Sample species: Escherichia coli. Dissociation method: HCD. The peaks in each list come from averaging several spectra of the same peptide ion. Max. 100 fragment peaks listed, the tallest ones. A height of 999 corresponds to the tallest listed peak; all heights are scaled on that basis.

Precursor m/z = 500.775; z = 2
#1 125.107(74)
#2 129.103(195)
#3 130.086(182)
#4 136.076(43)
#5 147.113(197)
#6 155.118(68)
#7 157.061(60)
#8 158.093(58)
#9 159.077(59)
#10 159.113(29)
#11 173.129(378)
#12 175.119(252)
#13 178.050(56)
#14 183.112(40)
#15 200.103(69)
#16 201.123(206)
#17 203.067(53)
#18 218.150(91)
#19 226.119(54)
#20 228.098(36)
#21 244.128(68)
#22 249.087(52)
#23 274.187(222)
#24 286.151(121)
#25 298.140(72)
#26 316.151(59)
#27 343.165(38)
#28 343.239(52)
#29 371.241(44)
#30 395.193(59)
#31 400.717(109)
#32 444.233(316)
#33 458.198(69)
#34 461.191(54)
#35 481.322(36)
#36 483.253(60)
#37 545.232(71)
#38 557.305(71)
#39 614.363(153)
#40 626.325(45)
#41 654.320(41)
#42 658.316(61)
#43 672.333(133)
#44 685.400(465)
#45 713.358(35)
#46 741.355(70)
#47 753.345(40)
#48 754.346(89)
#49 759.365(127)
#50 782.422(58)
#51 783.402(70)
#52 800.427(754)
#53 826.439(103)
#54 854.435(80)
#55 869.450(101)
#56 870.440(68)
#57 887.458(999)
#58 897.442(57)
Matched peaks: {"147.113": "y1 +K", "614.363": "y5", "685.400": "y6 +A", "800.427": "y7 +D", "400.717": "y7^2+", "887.458": "y8 +S", "444.233": "y8^2+", "201.123": "b2 +LS", "316.151": "b3 +D", "658.316": "b6 +ADR", "854.435": "b8 +PV", "129.103": "y1-H2O", "130.086": "y1-NH3", "481.322": "y4-H2O", "782.422": "y7-H2O", "783.402": "y7-NH3", "869.450": "y8-H2O", "870.440": "y8-NH3", "183.112": "b2-H2O", "298.140": "b3-H2O", "173.129": "a2", "826.439": "a8", "203.067": "int SD", "458.198": "int DADR"}
Peptide call: LSDADRPVK (prob. 0.99)
Chemical formula: C42H73N13O15 | Order taken from the database: D5-R6, P7-V8